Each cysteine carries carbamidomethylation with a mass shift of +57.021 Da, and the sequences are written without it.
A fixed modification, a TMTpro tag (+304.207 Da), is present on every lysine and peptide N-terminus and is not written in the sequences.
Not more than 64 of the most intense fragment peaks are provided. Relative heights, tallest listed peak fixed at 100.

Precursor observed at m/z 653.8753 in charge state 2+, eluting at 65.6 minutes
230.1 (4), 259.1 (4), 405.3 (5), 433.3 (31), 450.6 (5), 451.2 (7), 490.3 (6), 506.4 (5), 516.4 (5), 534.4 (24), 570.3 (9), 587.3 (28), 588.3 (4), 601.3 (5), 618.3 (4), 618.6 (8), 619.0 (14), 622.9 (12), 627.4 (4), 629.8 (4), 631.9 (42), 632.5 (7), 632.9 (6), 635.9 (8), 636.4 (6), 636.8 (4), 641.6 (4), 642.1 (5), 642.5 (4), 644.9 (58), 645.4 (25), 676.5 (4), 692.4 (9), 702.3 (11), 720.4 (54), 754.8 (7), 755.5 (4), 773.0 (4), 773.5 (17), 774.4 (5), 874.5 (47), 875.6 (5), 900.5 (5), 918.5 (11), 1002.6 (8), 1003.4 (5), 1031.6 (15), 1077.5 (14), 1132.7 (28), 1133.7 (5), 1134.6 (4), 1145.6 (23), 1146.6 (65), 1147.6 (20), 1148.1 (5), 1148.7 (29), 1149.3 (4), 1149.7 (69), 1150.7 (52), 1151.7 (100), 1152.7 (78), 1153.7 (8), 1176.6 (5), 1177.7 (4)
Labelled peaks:
490.3 → y4
587.3 → y5 +P
773.5 → y6 +W
874.5 → y7 +T
433.3 → b1 +Q
534.4 → b2 +T
720.4 → b3 +W
918.5 → b5 +PT
1031.6 → b6 +L
1132.7 → b7 +T
259.1 → y2-NH3
570.3 → y5-NH3
755.5 → y6-H2O
516.4 → b2-H2O
702.3 → b3-H2O
900.5 → b5-H2O
405.3 → a1
506.4 → a2
692.4 → a3
644.9 → precursor-H2O++
588.3 → y5 isotope
774.4 → y6 isotope
875.6 → y7 isotope
1133.7 → b7 isotope
Top candidate: QTWPTLTR
Confidence: 99%
Mods: only the fixed ones
Formula: C53[13C]7H96N14[15N]2O16
Calculated mass: 1305.7366 Da
Mass error: -0.4 ppm
Intensity explained: 36%
Cleavages seen: 7 of 7
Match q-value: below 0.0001
Protein: Peptidase S33 tripeptidyl aminopeptidase-like C-terminal domain-containing protein (KY5_5291c, A0A291QF19)
Protein positions: 347-354
Neutral mass: 1305.736 Da
Residues whose order the peaks leave open: none

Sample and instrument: The sample was sourced from Streptomyces formicae. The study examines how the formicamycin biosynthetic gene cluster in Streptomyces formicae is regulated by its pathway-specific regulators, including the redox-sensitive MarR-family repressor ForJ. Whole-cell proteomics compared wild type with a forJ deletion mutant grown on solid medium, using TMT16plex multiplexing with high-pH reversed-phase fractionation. Sample conditions: material: whole-cell biomass; medium: SFM agar; time: 5 days growth. Digestion: trypsin. These are CID spectra acquired on Orbitrap Eclipse. Expect fragment mass errors of up to 0.5 m/z.